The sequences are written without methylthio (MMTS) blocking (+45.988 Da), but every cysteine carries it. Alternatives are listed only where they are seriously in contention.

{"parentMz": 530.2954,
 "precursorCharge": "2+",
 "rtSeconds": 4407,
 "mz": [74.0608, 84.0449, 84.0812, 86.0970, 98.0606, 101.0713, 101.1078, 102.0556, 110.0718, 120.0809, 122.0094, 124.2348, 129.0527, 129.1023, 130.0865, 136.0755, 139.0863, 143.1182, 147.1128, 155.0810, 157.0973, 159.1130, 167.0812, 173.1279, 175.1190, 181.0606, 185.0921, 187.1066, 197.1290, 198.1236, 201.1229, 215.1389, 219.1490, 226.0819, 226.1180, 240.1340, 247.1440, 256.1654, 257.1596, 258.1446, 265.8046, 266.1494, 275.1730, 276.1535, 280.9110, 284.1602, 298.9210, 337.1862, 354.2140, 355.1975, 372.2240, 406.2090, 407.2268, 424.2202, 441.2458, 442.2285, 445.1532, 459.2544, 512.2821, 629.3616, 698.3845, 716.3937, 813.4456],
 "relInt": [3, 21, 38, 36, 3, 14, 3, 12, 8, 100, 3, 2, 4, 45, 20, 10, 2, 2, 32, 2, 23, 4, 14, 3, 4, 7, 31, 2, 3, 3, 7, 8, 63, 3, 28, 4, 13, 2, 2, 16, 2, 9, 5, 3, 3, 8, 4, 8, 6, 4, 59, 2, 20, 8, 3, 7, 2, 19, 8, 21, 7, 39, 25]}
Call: VFPSVASPQK (confident, 99%)
Elemental formula: C49H78N12O14 | Precursor mass error: +0.2 ppm | Cleavages seen: 7 of 9 | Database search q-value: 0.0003 | Protein: Hemogen (HEMGN, Q9BXL5) | Residues: 117-126 | Organism: Homo sapiens | Residues whose order the peaks leave open: V1-F2, V5-A6
Fragment matches: [(147.1128, "y1"), (275.1730, "y2"), (372.2240, "y3"), (459.2544, "y4"), (629.3616, "y6"), (716.3937, "y7"), (813.4456, "y8"), (407.2268, "y8^2"), (247.1440, "b2"), (129.1023, "y1-H2O"), (130.0865, "y1-NH3"), (257.1596, "y2-H2O"), (258.1446, "y2-NH3"), (354.2140, "y3-H2O"), (355.1975, "y3-NH3"), (441.2458, "y4-H2O"), (442.2285, "y4-NH3"), (698.3845, "y7-H2O"), (512.2821, "b5-H2O"), (219.1490, "a2"), (157.0973, "int(PS-CO)"), (159.1130, "int(SV-CO)"), (167.0812, "int(PS-H2O)"), (185.0921, "int(PS)"), (187.1066, "int(SV)"), (198.1236, "int(PQ-CO)"), (226.1180, "int(PQ)"), (266.1494, "int(PSV-H2O)"), (284.1602, "int(PSV)"), (84.0449, "Q-NH3 immonium"), (84.0812, "K-NH3 immonium"), (101.0713, "Q immonium"), (101.1078, "K immonium"), (120.0809, "F immonium")]

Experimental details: Sample from Homo sapiens. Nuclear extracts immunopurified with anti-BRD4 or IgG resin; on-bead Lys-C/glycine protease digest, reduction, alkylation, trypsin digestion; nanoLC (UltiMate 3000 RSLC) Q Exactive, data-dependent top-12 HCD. Conditions of this sample: material: nuclear extract of leukemia cells; treatment: anti-BRD4 pull-down; extract: BRD4 immunopurification, on-bead digest. Proteolysis: trypsin. Which instrument and fragmentation? Q Exactive and HCD.